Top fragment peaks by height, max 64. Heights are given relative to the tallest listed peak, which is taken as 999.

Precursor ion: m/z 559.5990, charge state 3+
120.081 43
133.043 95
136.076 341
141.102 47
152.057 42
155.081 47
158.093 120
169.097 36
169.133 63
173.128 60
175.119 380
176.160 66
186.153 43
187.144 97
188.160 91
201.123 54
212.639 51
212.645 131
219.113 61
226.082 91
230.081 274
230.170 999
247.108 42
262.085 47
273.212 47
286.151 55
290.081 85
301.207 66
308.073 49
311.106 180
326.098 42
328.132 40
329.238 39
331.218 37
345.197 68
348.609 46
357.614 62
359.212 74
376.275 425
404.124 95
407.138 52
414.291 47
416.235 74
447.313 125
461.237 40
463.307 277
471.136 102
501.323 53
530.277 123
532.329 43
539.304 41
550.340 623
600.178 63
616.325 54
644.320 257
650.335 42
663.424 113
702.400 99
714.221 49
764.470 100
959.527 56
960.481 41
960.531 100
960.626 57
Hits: {"YM(ox)C(cam)ENQATISSK(tmt)": "99%"}
Chemical formula: C66[13C]4H114N17[15N]O25S2
Theoretical neutral mass: 1675.7748 Da
Explained intensity: 49%
Cleavages seen: 9 of 11
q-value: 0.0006
Protein: Albumin (Alb, P07724)
Location: 287-298
Taxon: Mus musculus
Ion assignments:
m/z 376.275: y1
m/z 463.307: y2
m/z 550.340: y3
m/z 663.424: y4
m/z 764.470: y5
m/z 539.304: y8++
m/z 311.106: b2
m/z 471.136: b3
m/z 600.178: b4
m/z 714.221: b5
m/z 532.329: y3-H2O
m/z 247.108: b2-CH4SO
m/z 407.138: b3-CH4SO
m/z 404.124: C(cam)EN internal
m/z 133.043: imm C(cam)
m/z 136.076: imm Y
m/z 230.170: intact tag

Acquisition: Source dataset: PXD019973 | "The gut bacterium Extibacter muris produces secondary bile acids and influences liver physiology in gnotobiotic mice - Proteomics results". The sample was taken from Mus musculus. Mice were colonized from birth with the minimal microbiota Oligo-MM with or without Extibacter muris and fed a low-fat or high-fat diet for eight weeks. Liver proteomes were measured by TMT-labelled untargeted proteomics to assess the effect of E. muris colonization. Conditions of this sample: material: liver. The proteins were cleaved with trypsin. Note that the instrument was Q Exactive HF.